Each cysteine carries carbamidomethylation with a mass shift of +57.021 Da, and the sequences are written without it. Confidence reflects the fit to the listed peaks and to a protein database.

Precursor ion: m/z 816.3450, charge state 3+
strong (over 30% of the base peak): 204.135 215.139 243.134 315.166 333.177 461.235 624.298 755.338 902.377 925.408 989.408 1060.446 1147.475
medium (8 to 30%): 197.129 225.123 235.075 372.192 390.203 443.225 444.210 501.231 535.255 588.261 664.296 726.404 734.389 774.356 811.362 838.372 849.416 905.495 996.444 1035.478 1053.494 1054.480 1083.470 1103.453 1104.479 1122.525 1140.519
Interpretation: ELFYKADGESCSASM(ox)MYQEGK (0.95)
PTMs: oxidation on M15
Formula: C103H155N25O38S3
Calculated monoisotopic mass: 2446.0127 Da
Precursor error: +0.2 ppm
Intensity explained: 82%
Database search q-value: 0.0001
Residues the ladder does not order: E1-L2, Y4-E9, G20-K21
Marked peaks:
- 204.135: y2
- 215.139: a2
- 225.123: b2-H2O
- 235.075: SM(ox) internal
- 243.134: b2
- 315.166: y3-H2O
- 333.177: y3
- 372.192: b3-H2O
- 390.203: b3
- 443.225: y4-H2O
- 444.210: y4-NH3
- 461.235: y4
- 535.255: b4-H2O
- 624.298: y5
- 734.389: b6-H2O
- 755.338: y6
- 838.372: y7-CH4SO
- 849.416: b7-H2O
- 902.377: y7
- 925.408: y8-CH4SO
- 989.408: y8
- 996.444: y9-CH4SO
- 1035.478: b9-H2O
- 1053.494: b9
- 1060.446: y9
- 1140.519: b10
- 1147.475: y10

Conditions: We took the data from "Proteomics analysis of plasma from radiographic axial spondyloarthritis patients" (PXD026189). This sample is of Homo sapiens origin. Sample conditions: material: depleted plasma; treatment: adalimumab; clinical group: axial spondyloarthritis, responder. The enzyme used for digestion was trypsin. Recorded on Q Exactive HF.